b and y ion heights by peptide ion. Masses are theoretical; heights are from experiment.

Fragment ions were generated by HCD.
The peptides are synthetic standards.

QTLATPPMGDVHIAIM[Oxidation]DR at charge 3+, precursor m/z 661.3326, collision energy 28
[175.119, 4][y1]  [230.114, 9][b2]  [343.198, 3][b3]  [414.235, 4][b4]  [436.226, 3][y7²⁺]  [485.761, 7][y8²⁺]  [550.265, 2][y4]  [621.302, 7][y5]  [685.831, 10][y12²⁺]  [734.358, 100][y13²⁺]
[784.882, 14][y14²⁺]  [820.400, 4][y15²⁺]  [871.445, 11][y7]  [876.942, 4][y16²⁺]  [927.466, 3][y17²⁺]  [1370.656, 3][y12]

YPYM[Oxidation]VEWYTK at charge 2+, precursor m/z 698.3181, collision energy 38
[147.113, 63][y1]  [248.160, 100][y2]  [261.123, 89][b2]  [411.224, 60][y3]  [424.187, 14][b3]  [568.260, 3][y8²⁺]  [571.222, 16][b4]  [597.303, 66][y4]  [616.786, 16][y9²⁺]  [670.291, 8][b5]
[726.346, 34][y5]  [799.333, 14][b6]  [825.414, 40][y6]  [972.450, 21][y7]  [985.412, 6][b7]  [1135.513, 17][y8]  [1232.566, 2][y9]

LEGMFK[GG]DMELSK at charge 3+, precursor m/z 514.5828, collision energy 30
[147.113, 62][y1]  [234.145, 50][y2]  [243.134, 71][b2]  [300.155, 41][b3]  [347.229, 29][y3]  [431.196, 7][b4]  [476.271, 24][y4]  [482.742, 13][y7²⁺]  [556.276, 56][y8²⁺]  [578.264, 20][b5]
[607.312, 33][y5]  [621.797, 37][y9²⁺]  [650.307, 47][y10²⁺]  [714.828, 31][y11²⁺]  [722.339, 100][y6]  [964.477, 31][y7]  [1066.470, 8][b8]  [1111.545, 23][y8]

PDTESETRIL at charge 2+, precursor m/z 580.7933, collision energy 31
[132.102, 5][y1]  [213.087, 61][b2]  [245.186, 4][y2]  [314.135, 19][b3]  [401.287, 5][y3]  [443.177, 8][b4]  [502.335, 27][y4]  [631.377, 17][y5]  [718.409, 72][y6]  [847.452, 35][y7]
[948.500, 98][y8]  [1063.527, 100][y9]

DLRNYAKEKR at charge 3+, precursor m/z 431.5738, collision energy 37
[175.119, 82][y1]  [229.118, 4][b2]  [250.135, 1][b4²⁺]  [280.679, 13][y4²⁺]  [303.214, 89][y2]  [316.198, 7][y5²⁺]  [331.666, 3][b5²⁺]  [385.219, 24][b3]  [397.730, 3][y6²⁺]  [432.257, 100][y3]
[454.751, 4][y7²⁺]  [495.754, 3][b8²⁺]  [499.262, 69][b4]  [532.802, 9][y8²⁺]  [559.801, 1][b9²⁺]  [560.352, 73][y4]  [589.344, 2][y9²⁺]  [631.389, 21][y5]  [662.326, 32][b5]  [733.363, 15][b6]
[794.452, 2][y6]  [861.458, 2][b7]

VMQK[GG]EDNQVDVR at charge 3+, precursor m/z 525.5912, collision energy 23
[175.119, 6][y1]  [231.116, 31][b2]  [274.187, 36][y2]  [301.160, 3][b4²⁺]  [308.674, 6][y5²⁺]  [359.175, 12][b3]  [365.696, 5][y6²⁺]  [389.214, 40][y3]  [423.209, 5][y7²⁺]  [480.216, 7][b7²⁺]
[487.731, 4][y8²⁺]  [488.283, 50][y4]  [544.245, 19][b8²⁺]  [593.780, 5][b9²⁺]  [601.313, 5][b4]  [608.799, 37][y9²⁺]  [616.341, 14][y5]  [651.293, 5][b10²⁺]  [672.829, 100][y10²⁺]  [730.355, 12][b5]
[738.349, 37][y11²⁺]  [845.411, 11][y7]  [959.425, 4][b7]  [974.454, 3][y8]  [1087.484, 2][b8]

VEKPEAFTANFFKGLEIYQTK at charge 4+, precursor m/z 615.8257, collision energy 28
[147.113, 12][y1]  [229.118, 23][b2]  [248.160, 11][y2]  [376.219, 8][y3]  [401.211, 14][b7²⁺]  [451.735, 22][b8²⁺]  [487.253, 5][b9²⁺]  [539.282, 28][y4]  [613.843, 37][y10²⁺]  [641.340, 15][b17³⁺]
[652.366, 20][y5]  [654.346, 32][b6]  [687.377, 37][y11²⁺]  [702.030, 9][y18³⁺]  [738.381, 6][b19³⁺]  [744.398, 100][y12²⁺]  [744.728, 32][y19³⁺]  [755.390, 9][b13²⁺]  [779.917, 81][y13²⁺]  [781.409, 30][y6]
[783.901, 6][b14²⁺]  [787.742, 16][y20³⁺]  [801.414, 32][b7]  [830.441, 64][y14²⁺]  [894.493, 5][y7]  [902.462, 14][b8]  [903.975, 9][y15²⁺]  [904.965, 12][b16²⁺]  [951.515, 39][y8]  [961.507, 5][b17²⁺]
[973.499, 7][b9]  [1052.541, 19][y18²⁺]

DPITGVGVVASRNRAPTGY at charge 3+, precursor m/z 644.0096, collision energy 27
[182.081, 1][y1]  [213.087, 11][b2]  [326.171, 10][b3]  [427.219, 7][b4]  [484.240, 1][b5]  [583.309, 2][b6]  [596.315, 1][y11²⁺]  [645.849, 2][y12²⁺]  [674.360, 18][y13²⁺]  [723.894, 8][y14²⁺]
[752.405, 51][y15²⁺]  [802.929, 100][y16²⁺]  [859.471, 21][y17²⁺]

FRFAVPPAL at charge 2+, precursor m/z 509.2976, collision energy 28
[132.102, 8][y1]  [300.192, 11][y3]  [311.179, 2][b5²⁺]  [359.705, 48][b6²⁺]  [397.245, 74][y4]  [408.232, 10][b7²⁺]  [443.750, 8][b8²⁺]  [522.282, 6][b4]  [621.351, 100][b5]  [718.404, 4][b6]
[886.493, 19][b8]

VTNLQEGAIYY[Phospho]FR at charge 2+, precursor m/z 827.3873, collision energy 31
[175.119, 10][y1]  [201.123, 9][b2]  [315.166, 38][b3]  [322.187, 10][y2]  [428.250, 20][b4]  [556.309, 5][b5]  [565.217, 19][y3]  [685.352, 3][b6]  [728.280, 53][y4]  [813.410, 3][b8]
[841.364, 40][y5]  [912.402, 19][y6]  [969.423, 100][y7]  [1098.466, 46][y8]  [1226.524, 5][y9]  [1339.608, 15][y10]  [1453.651, 7][y11]

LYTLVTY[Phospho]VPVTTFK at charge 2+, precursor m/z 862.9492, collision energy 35
[147.113, 9][y1]  [277.155, 48][b2]  [294.181, 17][y2]  [378.202, 44][b3]  [395.229, 14][y3]  [491.286, 2][b4]  [496.277, 65][y4]  [595.345, 2][y5]  [692.398, 100][y6]  [791.466, 18][y7]
[1034.496, 16][y8]  [1135.543, 36][y9]  [1234.612, 27][y10]  [1347.696, 2][y11]

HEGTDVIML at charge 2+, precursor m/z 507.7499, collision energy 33
[132.102, 27][y1]  [263.142, 34][y2]  [267.109, 14][b2]  [425.178, 4][b4]  [540.205, 32][b5]  [639.273, 100][b6]  [752.357, 77][b7]  [883.398, 10][b8]

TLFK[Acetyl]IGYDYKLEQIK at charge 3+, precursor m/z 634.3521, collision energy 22
[215.139, 18][b2]  [362.207, 2][b3]  [461.274, 7][y7²⁺]  [532.313, 5][b4]  [600.319, 2][y9²⁺]  [628.830, 21][y10²⁺]  [645.397, 3][b5]  [685.372, 22][y11²⁺]  [770.424, 22][y12²⁺]  [843.959, 100][y13²⁺]
[900.501, 3][y14²⁺]  [1256.652, 2][y10]  [1369.736, 2][y11]

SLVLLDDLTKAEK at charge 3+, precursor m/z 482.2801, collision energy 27
[147.113, 5][y1]  [201.123, 57][b2]  [276.155, 2][y2]  [300.192, 14][b3]  [345.213, 1][y6²⁺]  [347.193, 4][y3]  [402.727, 5][y7²⁺]  [413.276, 2][b4]  [460.240, 13][y8²⁺]  [475.287, 3][y4]
[516.782, 66][y9²⁺]  [573.324, 87][y10²⁺]  [576.335, 8][y5]  [622.858, 100][y11²⁺]  [679.401, 1][y12²⁺]  [689.419, 5][y6]  [804.446, 10][y7]  [919.473, 36][y8]  [1032.557, 29][y9]  [1098.641, 2][b10]
[1145.641, 3][y10]